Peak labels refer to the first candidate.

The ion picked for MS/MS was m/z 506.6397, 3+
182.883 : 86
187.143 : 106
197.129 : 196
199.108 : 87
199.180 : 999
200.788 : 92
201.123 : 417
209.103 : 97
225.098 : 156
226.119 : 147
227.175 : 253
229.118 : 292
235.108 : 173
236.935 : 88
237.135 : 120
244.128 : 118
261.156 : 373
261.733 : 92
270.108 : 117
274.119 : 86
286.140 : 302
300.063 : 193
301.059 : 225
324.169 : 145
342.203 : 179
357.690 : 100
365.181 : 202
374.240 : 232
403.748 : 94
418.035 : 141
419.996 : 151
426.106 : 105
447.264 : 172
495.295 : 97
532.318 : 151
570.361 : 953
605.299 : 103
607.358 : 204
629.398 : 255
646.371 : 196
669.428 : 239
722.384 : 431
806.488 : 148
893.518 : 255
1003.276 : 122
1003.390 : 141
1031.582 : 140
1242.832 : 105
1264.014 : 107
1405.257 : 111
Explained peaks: y2 at 261.156, y3 at 374.240, y5 at 570.361, y6 at 669.428, y7 at 806.488, y7^2+ at 403.748, y8 at 893.518, y8^2+ at 447.264, y10^2+ at 532.318, y12^2+ at 646.371, b2 at 227.175, b3 at 342.203, y2-17 at 244.128, y9-17^2+ at 495.295, a2 at 199.180, internal-VP at 197.129, internal-LS at 201.123, internal-SH at 225.098, internal-LD at 229.118, internal-HV at 237.135, internal-DLG at 286.140, internal-SHV at 324.169
Top hit: ILDLGLSHVPVLNK (almost certain)
PTMs: none
Molecular formula: C70H120N18O19
Protein: Glutamine synthetase (glnA, Q8KCK4)
Protein positions: 424-437
Protein's organism: Chlorobaculum tepidum
Neutral mass: 1516.897 Da
Specificity: one end was not made by the enzyme

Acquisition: The sample under study is from Chlorobaculum tepidum TLS. Cleaved with trypsin. Method used for fragmentation: HCD.